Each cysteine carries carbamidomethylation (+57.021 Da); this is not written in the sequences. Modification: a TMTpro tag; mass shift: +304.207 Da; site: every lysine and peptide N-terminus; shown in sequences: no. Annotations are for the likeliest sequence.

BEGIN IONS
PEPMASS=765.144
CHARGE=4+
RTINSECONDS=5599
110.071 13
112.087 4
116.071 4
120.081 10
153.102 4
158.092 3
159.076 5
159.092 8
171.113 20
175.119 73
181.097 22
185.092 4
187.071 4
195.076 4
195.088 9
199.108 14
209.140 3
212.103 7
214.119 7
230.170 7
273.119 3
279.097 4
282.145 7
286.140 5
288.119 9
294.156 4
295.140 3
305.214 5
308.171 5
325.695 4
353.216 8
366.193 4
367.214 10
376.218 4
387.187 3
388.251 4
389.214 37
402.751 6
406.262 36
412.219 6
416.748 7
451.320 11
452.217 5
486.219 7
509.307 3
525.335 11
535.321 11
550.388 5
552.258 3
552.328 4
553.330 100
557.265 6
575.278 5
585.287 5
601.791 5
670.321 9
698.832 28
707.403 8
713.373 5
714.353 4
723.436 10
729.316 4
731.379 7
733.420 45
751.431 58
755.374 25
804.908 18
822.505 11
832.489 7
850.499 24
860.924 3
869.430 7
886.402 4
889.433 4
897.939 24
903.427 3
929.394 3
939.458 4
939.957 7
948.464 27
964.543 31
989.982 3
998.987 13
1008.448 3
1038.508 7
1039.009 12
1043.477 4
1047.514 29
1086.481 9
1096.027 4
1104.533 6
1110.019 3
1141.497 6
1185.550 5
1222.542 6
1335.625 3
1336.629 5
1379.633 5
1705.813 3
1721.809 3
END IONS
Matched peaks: y1 = 175.119; y3 = 389.214; y5 = 575.278; y6 = 731.379; y6^2+ = 366.193; y8 = 903.427; y8^2+ = 452.217; y10^2+ = 552.258; y11^2+ = 601.791; y12^2+ = 670.321; y13^2+ = 698.832; y14^2+ = 755.374; y15^2+ = 804.908; y16^2+ = 869.430; y17^2+ = 897.939; y18^2+ = 948.464; y19^2+ = 998.987; y20^2+ = 1047.514; y21^2+ = 1104.533; b1 = 406.262; b2 = 553.330; b4 = 751.431; b5 = 850.499; b6 = 964.543; y1-NH3 = 158.092; y2-NH3 = 273.119; y5-H2O = 557.265; y6-H2O = 713.373; y6-NH3 = 714.353; y8-NH3 = 886.402; y10-NH3 = 1086.481; y11-NH3 = 1185.550; y13-NH3 = 1379.633; y17-NH3^2+ = 889.433; y18-H2O^2+ = 939.458; y18-NH3^2+ = 939.957; y19-H2O^2+ = 989.982; y20-H2O^2+ = 1038.508; y20-NH3^2+ = 1039.009; y21-NH3^2+ = 1096.027; b2-H2O = 535.321; b4-H2O = 733.420; b5-H2O = 832.489; a2 = 525.335; a4 = 723.436; a5 = 822.505; internal TG = 159.076; internal IG = 171.113; internal PT-H2O = 181.097; internal GE = 187.071; internal GH = 195.088; internal PT = 199.108; internal NP = 212.103; internal VN = 214.119; internal GEV = 286.140; internal TGE = 288.119; internal GHV = 294.156; internal IGH = 308.171; internal TGEV = 387.187; internal PTVN = 412.219; internal PTTGE = 486.219; internal PTTGEV = 585.287; immonium H = 110.071; immonium R-NH3 = 112.087; immonium F = 120.081; intact tag = 305.214
Assignment: TFPTVNPTTGEVIGHVAEGDRADVDR
Reliability: 0.99
Close rivals: -
Mods: only the fixed ones
Formula: C125[13C]7H210N36[15N]2O45
Calculated monoisotopic mass: 3056.5488 Da
Explained intensity: 84%
Backbone bonds with an ion: 20 of 25
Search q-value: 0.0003
Precursor neutral mass: 3056.547 Da
Order taken from the database: P3-T4, A17-E18, G19-D20, A22-D23, V24-D25

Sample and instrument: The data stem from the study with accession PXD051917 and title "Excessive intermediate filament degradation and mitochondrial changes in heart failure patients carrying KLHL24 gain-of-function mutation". Sampled organism(s): Homo sapiens. The protein sample was treated with trypsin for digestion. Acquisition: HCD on Orbitrap Exploris 480.